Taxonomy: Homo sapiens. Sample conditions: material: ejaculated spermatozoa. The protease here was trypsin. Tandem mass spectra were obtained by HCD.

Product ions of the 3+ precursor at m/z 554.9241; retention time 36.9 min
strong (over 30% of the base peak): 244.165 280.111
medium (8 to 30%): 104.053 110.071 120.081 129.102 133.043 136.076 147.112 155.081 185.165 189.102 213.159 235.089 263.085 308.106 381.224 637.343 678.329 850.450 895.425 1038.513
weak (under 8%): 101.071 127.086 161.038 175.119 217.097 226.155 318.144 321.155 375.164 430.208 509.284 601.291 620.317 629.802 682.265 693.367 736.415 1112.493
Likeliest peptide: C(+57.02)FPGYGMNVQQHPK
Confidence in the match: confident
Other candidates: n/a
Mods: carbamidomethylation on C1
Chemical formula: C73H107N21O20S2
Mass error: +3.7 ppm
Bond coverage: 12 of 13
Species: Homo sapiens
Precursor neutral mass: 1661.750 Da
Residues the ladder does not order: C1-F2
Peak identities:
101.071	imm. Q
104.053	imm. M
110.071	imm. H
120.081	imm. F
127.086	internal PG-CO
129.102	y1-H2O+
133.043	a1+
136.076	imm. Y
147.112	y1+
155.081	internal PG
226.155	y2-H2O+
244.165	y2+
280.111	a2+
308.106	b2+
318.144	internal PGY
375.164	internal PGYG
381.224	y3+
509.284	y4+
601.291	y10++
620.317	y5-NH3+
629.802	y11++
637.343	y5+
678.329	y12++
682.265	b6+
736.415	y6+
850.450	y7+
1038.513	y9+